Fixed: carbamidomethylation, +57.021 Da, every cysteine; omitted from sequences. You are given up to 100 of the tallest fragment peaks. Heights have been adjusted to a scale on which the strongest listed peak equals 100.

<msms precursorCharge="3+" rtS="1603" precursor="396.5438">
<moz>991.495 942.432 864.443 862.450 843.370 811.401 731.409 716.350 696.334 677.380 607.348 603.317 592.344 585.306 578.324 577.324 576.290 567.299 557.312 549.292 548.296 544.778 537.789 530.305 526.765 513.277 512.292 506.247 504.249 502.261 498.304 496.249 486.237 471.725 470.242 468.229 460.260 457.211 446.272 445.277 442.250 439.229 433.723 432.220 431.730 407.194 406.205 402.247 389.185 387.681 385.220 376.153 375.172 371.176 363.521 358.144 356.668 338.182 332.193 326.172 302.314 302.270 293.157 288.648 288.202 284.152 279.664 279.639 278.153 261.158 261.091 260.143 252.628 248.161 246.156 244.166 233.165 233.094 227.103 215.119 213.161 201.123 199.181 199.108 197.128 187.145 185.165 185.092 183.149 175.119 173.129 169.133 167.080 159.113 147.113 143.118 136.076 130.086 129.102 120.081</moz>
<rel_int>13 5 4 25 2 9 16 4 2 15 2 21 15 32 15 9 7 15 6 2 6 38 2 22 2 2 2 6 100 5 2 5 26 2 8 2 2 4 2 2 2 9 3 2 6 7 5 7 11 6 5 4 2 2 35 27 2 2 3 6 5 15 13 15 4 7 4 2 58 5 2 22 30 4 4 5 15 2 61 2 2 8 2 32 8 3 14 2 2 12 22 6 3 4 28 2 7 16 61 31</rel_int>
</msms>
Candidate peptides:
  VPEMKVPEMK 0.99
Mods: none | Elemental formula: C52H90N12O15S2 | Theoretical neutral mass: 1186.6090 Da | Precursor error: +0.5 ppm | Cleavages seen: 9 of 9 | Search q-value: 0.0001 | Protein match: Periaxin (PRX, Q9BXM0) | Species: Homo sapiens | Observed mass: 1186.610 Da | Order not fixed by the main ion series: none
Peaks accounted for:
- y1-H2O, 129.10
- y1-NH3, 130.09
- y1, 147.11
- a2, 169.13
- b2, 197.13
- internal-PE-CO, 199.11
- internal-PE, 227.10
- internal-EM-CO, 233.09
- y4++, 252.63
- y2-H2O, 260.14
- internal-EM, 261.09
- y2, 278.15
- b5-H2O++, 284.15
- b5++, 293.16
- b3, 326.17
- internal-PEM, 358.14
- y9+++, 363.52
- y3-H2O, 389.19
- y3, 407.19
- y7++, 431.73
- b4, 457.21
- y4-H2O, 486.24
- y8++, 496.25
- y4, 504.25
- y9++, 544.78
- a5, 557.31
- b5-H2O, 567.30
- b5, 585.31
- y5, 603.32
- y6, 731.41
- y7, 862.45
- y8, 991.50

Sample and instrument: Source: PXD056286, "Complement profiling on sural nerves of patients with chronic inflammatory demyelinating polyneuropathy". The sample was obtained from Homo sapiens. Sample details: material: sural nerve. The proteins were cleaved with trypsin. Fragmentation was carried out by HCD, with Q Exactive HF as the instrument.